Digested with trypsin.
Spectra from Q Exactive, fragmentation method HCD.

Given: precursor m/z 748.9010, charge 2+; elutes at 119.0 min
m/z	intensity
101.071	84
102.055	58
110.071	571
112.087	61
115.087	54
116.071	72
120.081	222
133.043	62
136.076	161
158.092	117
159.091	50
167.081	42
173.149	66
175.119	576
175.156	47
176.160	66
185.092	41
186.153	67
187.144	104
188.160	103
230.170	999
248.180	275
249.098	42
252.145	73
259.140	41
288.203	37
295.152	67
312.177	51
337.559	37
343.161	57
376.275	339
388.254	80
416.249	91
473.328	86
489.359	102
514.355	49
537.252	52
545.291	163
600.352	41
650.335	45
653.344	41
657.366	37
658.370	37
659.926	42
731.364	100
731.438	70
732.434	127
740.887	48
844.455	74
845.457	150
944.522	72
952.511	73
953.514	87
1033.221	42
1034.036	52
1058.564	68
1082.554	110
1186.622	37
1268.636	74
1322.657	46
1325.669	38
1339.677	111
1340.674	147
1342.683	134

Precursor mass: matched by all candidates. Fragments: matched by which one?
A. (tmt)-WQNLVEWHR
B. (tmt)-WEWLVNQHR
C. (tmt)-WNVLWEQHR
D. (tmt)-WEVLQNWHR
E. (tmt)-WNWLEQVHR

B = (tmt)-WEWLVNQHR.

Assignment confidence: 99%
Annotated peaks: whole tag 230.170 | y1 175.119 | imm. H 110.071 | b2 545.291 | y1-NH3 158.092 | b3 731.364 | b1 416.249 | y7+i 953.514 | imm. Q 101.071 | a1 388.254 | b4 844.455 | y7 952.511 | y2-NH3 295.152 | imm. R-NH3 112.087 | imm. E 102.055 | y4-NH3 537.252 | y2 312.177 | imm. W 159.091 | y5 653.344